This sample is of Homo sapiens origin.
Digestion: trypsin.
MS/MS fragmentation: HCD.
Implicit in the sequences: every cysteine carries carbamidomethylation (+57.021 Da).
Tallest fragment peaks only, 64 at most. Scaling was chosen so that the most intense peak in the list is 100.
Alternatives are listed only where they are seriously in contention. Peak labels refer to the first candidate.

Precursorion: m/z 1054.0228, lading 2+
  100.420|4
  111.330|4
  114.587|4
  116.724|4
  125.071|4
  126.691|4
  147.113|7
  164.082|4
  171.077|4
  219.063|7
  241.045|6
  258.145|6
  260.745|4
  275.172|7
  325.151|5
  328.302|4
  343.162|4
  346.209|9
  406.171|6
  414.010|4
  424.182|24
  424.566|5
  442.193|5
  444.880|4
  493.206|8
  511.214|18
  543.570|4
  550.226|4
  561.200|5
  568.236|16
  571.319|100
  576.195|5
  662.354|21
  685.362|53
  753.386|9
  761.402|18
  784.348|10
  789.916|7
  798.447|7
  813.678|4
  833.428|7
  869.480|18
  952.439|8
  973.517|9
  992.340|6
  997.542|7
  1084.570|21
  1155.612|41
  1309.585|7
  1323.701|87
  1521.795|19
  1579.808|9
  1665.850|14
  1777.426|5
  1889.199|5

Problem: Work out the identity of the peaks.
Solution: 147.113 [y1 +K], 275.172 [y2 +Q], 346.209 [y3 +A], 571.319 [y5 +PQ], 685.362 [y6 +N], 798.447 [y7 +L], 869.480 [y8 +A], 997.542 [y9 +Q], 1084.570 [y10 +S], 1155.612 [y11 +A], 1323.701 [y13 +PA], 662.354 [y13^2+], 1521.795 [y15 +PT], 761.402 [y15^2+], 789.916 [y16^2+ +G], 1665.850 [y17 +S], 833.428 [y17^2+], 442.193 [b5], 784.348 [b9], 952.439 [b11 +PA], 258.145 [y2-17], 424.182 [b5-18], 511.214 [b6-18], 568.236 [b7-18], 343.162 [internal TSGP]

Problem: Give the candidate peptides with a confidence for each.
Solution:
1. [-17.0265]-QAASTSGPTPAASQALNPQAQK: 0.99

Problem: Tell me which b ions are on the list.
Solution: b5, b9 and b11.

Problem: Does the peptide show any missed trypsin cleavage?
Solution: None present.

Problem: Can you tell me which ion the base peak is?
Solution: The peak at m/z 571.319 belongs to y5, i.e. the last 5 residues (PQAQK), charge 1+.